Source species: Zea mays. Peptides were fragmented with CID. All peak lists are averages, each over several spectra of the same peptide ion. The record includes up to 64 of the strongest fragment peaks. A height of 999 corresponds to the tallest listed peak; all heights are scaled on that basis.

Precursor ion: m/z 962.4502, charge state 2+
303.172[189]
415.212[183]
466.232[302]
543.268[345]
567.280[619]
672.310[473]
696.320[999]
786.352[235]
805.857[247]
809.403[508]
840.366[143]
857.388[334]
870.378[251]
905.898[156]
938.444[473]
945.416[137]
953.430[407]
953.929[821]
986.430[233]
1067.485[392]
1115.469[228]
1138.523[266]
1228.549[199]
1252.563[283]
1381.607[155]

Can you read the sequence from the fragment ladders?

The 2+ precursor at m/z 962.4502 corresponds to a neutral mass of 1922.886 Da.

The y series goes from the C-terminus, and its starting value is water plus a proton (19.018):
y2 303.172: +284.154 = a gap consistent with Q + R
y3 466.232: +163.060 = Y
y4 567.280: +101.048 = T
y5 696.320: +129.040 = E
y6 809.403: +113.083 = L/I
y7 938.444: +129.041 = E
y8 1067.485: +129.041 = E
y9 1138.523: +71.038 = A
y10 1252.563: +114.040 = N
y11 1381.607: +129.044 = E
Intact peptide (MH+) less the final y ion: 542.29 = residues not identified by this step

b ions: N-terminus first, starting mass one proton (1.007):
b 415.212: +414.205 = residues not identified by this step
b 543.268: +128.056 = Q
b 672.310: +129.042 = E
b 786.352: +114.042 = N
b 857.388: +71.036 = A
b 986.430: +129.042 = E
b 1115.469: +129.039 = E
b 1228.549: +113.080 = L/I

What the steps support is (414.205 Da)QENAEELETY(284.154 Da); they leave the rest open. Leu and Ile weigh the same, so both are written L.

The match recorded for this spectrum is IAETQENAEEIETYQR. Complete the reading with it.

IAET accounts for the 414.205 gap (calc. 414.211).
QR accounts for the 284.154 gap (calc. 284.160).
The whole peptide comes to 1922.886 Da, against 1922.886 measured.

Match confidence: confident, 99%
Ions assigned: 303.17 (y2); 415.21 (b4); 466.23 (y3); 543.27 (b5); 567.28 (y4); 672.31 (b6); 696.32 (y5); 786.35 (b7); 805.86 (y13^2); 809.40 (y6); 840.37 (b8-NH3); 857.39 (b8); 870.38 (y14^2); 905.90 (y15^2); 938.44 (y7); 953.43 (parent-H2O^2); 953.93 (parent-NH3^2); 986.43 (b9); 1067.49 (y8); 1115.47 (b10); 1138.52 (y9); 1228.55 (b11); 1252.56 (y10); 1381.61 (y11)